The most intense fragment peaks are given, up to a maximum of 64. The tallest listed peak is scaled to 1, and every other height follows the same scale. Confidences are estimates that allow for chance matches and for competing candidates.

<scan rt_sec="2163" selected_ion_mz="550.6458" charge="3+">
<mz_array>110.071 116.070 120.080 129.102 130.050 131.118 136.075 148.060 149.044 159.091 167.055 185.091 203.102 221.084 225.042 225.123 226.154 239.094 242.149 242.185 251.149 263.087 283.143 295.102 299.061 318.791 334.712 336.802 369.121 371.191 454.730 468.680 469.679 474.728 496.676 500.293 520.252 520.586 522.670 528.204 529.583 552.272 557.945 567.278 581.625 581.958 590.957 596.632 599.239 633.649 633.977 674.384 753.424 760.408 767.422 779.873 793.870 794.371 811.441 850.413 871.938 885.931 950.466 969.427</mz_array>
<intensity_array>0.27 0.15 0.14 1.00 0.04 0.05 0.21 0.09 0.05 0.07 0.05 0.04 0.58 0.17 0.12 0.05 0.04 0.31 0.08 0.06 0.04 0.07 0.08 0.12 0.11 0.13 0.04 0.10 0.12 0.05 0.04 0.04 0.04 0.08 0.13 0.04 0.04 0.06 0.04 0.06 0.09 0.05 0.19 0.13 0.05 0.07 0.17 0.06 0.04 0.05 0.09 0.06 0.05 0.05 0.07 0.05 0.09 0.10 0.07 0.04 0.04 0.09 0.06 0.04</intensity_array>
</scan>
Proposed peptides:
* LQEIQLKEAKHIAE (40%)
* IQEIQLKEAKHIAE (20%)
Precursor neutral mass: 1648.916 Da
Peak identities for the first candidate:
148.060 → y1
242.149 → b2
371.191 → b3
130.050 → y1-H2O
760.408 → y13-NH3++
225.123 → b2-NH3
110.071 → H immonium

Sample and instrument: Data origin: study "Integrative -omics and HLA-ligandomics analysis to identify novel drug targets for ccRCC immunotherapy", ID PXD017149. The sample was taken from Homo sapiens. Conditions of this sample: material: tumor tissue; clinical group: clear cell renal cell carcinoma; extract: HLA class II peptides (Tü39 and L243 immunoprecipitation). Protease: none. Precursors were fragmented using HCD; instrument: LTQ Orbitrap.